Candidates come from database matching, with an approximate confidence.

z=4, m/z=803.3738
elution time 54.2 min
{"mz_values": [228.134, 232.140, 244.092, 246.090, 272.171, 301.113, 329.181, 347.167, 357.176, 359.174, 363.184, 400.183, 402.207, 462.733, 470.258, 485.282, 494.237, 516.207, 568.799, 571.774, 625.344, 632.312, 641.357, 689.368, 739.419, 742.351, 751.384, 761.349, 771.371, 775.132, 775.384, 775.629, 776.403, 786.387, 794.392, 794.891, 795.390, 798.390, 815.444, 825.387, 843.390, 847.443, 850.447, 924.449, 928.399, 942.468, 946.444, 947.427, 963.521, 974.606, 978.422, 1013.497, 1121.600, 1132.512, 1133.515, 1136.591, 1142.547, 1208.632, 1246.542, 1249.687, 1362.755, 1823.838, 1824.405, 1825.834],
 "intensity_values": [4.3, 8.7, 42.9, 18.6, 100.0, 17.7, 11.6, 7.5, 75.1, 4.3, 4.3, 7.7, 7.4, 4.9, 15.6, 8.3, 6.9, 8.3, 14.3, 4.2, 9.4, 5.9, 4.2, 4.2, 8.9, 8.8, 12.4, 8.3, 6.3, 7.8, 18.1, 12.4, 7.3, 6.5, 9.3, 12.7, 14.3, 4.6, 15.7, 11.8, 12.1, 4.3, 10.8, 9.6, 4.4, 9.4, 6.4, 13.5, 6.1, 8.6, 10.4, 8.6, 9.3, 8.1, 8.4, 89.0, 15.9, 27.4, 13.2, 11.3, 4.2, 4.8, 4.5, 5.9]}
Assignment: AYHEQLTVAEITNACFEPANQM(+31.99)VKCDPR
Certainty: 0.15
Close rivals: AYHEQLTVAEITNAC(+31.99)FEPANQMVKCDPR - 0.10; AYHEQLTVAEITNACFEPANQMVKC(+31.99)DPR - 0.10; anything else - 0.65
The peaks do not settle the modification site.
Observed mass: 3209.466 Da
Fragment assignments (top candidate): 272.171 -> y2 | 329.181 -> int ITN | 462.733 -> b8-H2O 2+ | 571.774 -> b10 2+ | 742.351 -> b6 | 771.371 -> b14 2+ | 825.387 -> b7-H2O | 843.390 -> b7 | 924.449 -> b8-H2O | 942.468 -> b8 | 978.422 -> y17 2+ | 1013.497 -> b9 | 1142.547 -> b10

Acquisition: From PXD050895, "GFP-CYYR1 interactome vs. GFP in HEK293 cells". Source organism: Homo sapiens. Recorded for this sample: strain: HEK293; material: cell lysate; extract: GFP-Trap affinity pull-down. The protease used was trypsin. Instrument = Q Exactive HF-X; fragmentation = HCD.